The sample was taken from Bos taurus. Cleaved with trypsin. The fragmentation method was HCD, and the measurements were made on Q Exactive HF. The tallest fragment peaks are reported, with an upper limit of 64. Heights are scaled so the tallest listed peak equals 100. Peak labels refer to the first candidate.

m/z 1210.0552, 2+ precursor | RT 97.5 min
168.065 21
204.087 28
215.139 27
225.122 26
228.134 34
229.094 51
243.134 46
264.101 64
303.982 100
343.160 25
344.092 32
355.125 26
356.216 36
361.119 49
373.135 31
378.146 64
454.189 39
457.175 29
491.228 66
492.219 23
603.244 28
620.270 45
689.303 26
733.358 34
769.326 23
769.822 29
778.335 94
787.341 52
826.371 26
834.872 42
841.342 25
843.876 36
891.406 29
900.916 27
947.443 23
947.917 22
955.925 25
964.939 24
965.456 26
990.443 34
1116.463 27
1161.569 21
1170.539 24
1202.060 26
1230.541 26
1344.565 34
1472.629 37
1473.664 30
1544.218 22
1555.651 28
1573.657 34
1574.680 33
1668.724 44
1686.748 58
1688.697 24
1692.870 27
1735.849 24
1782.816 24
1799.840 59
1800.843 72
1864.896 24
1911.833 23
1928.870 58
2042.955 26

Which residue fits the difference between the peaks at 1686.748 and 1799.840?
Here the gap is 113.092, a match for leucine or isoleucine (L/I) with its residue mass of 113.084.

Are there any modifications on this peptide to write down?
Yes - oxidation on M9.

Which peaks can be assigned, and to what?
215.14 = int TL; 225.12 = int LE-H2O; 228.13 = int NL; 229.09 = int NN; 243.13 = int LE; 264.10 = y2; 355.13 = b3-H2O; 356.22 = int LLE; 361.12 = y3-NH3; 373.14 = b3; 378.15 = y3; 491.23 = y4; 603.24 = y5-NH3; 620.27 = y5; 733.36 = y6; 778.34 = b13-H2O^2+; 787.34 = b13^2+; 834.87 = b14-H2O^2+; 841.34 = b7; 843.88 = b14^2+; 891.41 = b15-H2O^2+; 955.93 = b16-H2O^2+; 964.94 = b16^2+; 1116.46 = b9; 1344.57 = b11; 1472.63 = b12; 1555.65 = b13-H2O; 1573.66 = b13; 1668.72 = b14-H2O; 1686.75 = b14; 1782.82 = b15-NH3; 1799.84 = b15; 1800.84 = b15 M+1; 1911.83 = b16-NH3; 1928.87 = b16

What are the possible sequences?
{"EENLSMHQM(ox)LDQTLLELNNM": "95%", "EENLSM(ox)HQMLDQTLLELNNM": "5%"}

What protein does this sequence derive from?
Tropomyosin alpha-4 chain (TPM1, A0A3Q1N0N4), residues 438 to 457.

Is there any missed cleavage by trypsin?
No.